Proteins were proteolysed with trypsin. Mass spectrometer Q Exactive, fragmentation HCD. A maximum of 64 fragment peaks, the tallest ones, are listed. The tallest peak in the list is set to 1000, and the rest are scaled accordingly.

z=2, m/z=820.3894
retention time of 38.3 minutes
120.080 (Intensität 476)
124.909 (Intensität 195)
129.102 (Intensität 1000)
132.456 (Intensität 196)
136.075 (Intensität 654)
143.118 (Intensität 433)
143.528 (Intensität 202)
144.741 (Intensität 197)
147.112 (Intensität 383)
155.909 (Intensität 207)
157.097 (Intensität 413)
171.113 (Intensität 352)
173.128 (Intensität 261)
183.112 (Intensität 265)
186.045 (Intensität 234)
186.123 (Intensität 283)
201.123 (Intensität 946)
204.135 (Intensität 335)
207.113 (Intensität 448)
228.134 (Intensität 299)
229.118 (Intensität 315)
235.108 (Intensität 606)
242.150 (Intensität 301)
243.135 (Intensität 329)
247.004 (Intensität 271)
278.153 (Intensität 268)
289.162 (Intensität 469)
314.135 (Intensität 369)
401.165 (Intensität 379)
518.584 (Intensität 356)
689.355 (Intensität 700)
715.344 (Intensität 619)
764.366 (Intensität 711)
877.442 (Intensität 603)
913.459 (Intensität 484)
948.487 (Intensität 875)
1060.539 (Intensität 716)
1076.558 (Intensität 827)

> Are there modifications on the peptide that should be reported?
The answer is no.

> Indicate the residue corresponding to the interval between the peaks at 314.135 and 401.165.
The distance between the peaks is 87.030, which fits the residue mass of serine (S), 87.032.

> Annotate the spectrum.
289.162 (y2) | 764.366 (y7) | 877.442 (y8) | 948.487 (y9) | 1076.558 (y10) | 314.135 (b3) | 401.165 (b4) | 157.097 (a2) | 120.080 (imm(F)) | 136.075 (imm(Y))

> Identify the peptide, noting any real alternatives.
SPESYQALFEAGANR
Confidence: near certain, 99%

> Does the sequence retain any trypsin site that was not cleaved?
Zero.

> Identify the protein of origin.
Iron-only hydrogenase maturation rSAM protein HydE (hydE, B0M940, Anaerostipes caccae), residues 144 to 158.